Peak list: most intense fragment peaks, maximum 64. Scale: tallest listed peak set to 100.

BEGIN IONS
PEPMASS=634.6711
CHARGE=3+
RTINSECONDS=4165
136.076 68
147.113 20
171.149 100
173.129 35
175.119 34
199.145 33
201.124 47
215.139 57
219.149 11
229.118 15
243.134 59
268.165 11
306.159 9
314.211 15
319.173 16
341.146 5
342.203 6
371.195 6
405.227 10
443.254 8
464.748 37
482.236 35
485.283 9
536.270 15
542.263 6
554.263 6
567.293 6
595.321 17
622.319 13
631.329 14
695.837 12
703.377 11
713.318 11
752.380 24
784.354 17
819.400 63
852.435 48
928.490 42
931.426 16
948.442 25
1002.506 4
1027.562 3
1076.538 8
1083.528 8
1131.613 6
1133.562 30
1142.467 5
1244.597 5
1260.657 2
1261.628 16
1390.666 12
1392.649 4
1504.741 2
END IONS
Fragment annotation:
| m/z | ion |
|---|---|
| 171.149 | a2 |
| 173.129 | int(SL-CO) |
| 175.119 | y1 |
| 199.145 | b2 |
| 201.124 | int(SL) |
| 268.165 | b3-H2O |
| 306.159 | y2 |
| 314.211 | int(SLL) |
| 371.195 | int(LEQ) |
| 405.227 | y3 |
| 443.254 | int(SLLE) |
| 536.270 | y4 |
| 567.293 | y9++ |
| 622.319 | y10-H2O++ |
| 695.837 | y11++ |
| 752.380 | y12++ |
| 819.400 | y6 |
| 852.435 | y14++ |
| 931.426 | y7-NH3 |
| 948.442 | y7 |
| 1076.538 | y8 |
| 1133.562 | y9 |
| 1244.597 | y10-NH3 |
| 1261.628 | y10 |
| 1390.666 | y11 |
Proposed sequence: VVSLLEQGKEPWMVMR
Assignment confidence: very high
Modified residues: none; Molecular formula: C85H140N22O23S2; Mass error: +0.6 ppm; Explained intensity: 55%; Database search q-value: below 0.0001; From protein: Zinc finger protein 568 (Znf568, E9PYI1); Species: Mus musculus; Precursor neutral mass: 1900.991 Da; Order not fixed by the main ion series: S3-L4, P11-W12
Likely also present: ELVPQDLWAAK (2+), giving y1 147.113, b2 243.134, b3 342.203, y6 703.377, y8 928.490, y9 1027.562

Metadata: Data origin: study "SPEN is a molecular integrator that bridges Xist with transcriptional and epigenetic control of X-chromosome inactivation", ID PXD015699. Organism: Mus musculus. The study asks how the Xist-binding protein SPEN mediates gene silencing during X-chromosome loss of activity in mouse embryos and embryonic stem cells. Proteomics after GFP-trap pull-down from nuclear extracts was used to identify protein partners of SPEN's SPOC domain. Experimental condition: material: nuclear extract; extract: GFP-trap immunoprecipitate. The digest was prepared with trypsin. Instrument: Q Exactive HF-X; fragmentation: HCD.